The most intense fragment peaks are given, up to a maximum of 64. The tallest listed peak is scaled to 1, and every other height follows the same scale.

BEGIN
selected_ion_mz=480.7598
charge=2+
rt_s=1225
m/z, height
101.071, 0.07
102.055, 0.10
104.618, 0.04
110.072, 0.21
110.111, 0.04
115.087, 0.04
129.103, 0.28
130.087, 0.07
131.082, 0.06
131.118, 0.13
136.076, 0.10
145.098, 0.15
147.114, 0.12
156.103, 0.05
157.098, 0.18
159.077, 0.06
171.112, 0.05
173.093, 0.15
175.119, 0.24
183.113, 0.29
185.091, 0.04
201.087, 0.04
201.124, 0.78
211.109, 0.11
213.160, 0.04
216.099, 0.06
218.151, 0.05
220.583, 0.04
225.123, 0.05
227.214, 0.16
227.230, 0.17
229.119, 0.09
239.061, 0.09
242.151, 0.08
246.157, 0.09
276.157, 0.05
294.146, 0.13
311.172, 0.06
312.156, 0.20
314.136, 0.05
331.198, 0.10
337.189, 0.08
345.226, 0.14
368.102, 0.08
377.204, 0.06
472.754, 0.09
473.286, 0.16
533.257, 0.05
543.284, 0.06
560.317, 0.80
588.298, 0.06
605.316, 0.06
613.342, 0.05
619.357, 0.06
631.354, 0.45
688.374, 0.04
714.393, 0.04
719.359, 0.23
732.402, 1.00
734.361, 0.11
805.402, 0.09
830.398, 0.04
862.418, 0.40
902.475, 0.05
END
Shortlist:
1. EVTASQVAR, very high, 99%
Mods: none | Molecular formula: C39H69N13O15 | Precursor mass error: +1.5 ppm | Cleavages seen: 7 of 8 | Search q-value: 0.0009 | Source protein: CCR4-NOT transcription complex subunit 1 (cnot1, A1A5H6) | Location: 284-292 | Neutral mass: 959.505 Da
Peak labels: 101.07 (imm(Q)) | 102.06 (a1) | 131.08 (int AS-28) | 145.10 (int TA-28) | 159.08 (int AS) | 171.11 (int VA) | 173.09 (int TA) | 175.12 (y1) | 201.12 (a2) | 211.11 (b2-18) | 216.10 (int SQ) | 229.12 (b2) | 246.16 (y2) | 312.16 (b3-18) | 345.23 (y3) | 473.29 (y4) | 560.32 (y5) | 613.34 (y6-18) | 631.35 (y6) | 714.39 (y7-18) | 732.40 (y7)

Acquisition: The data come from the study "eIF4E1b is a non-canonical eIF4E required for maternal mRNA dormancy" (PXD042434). The origin of the sample is Danio rerio. The enzyme used for digestion was trypsin. Which fragmentation method? HCD.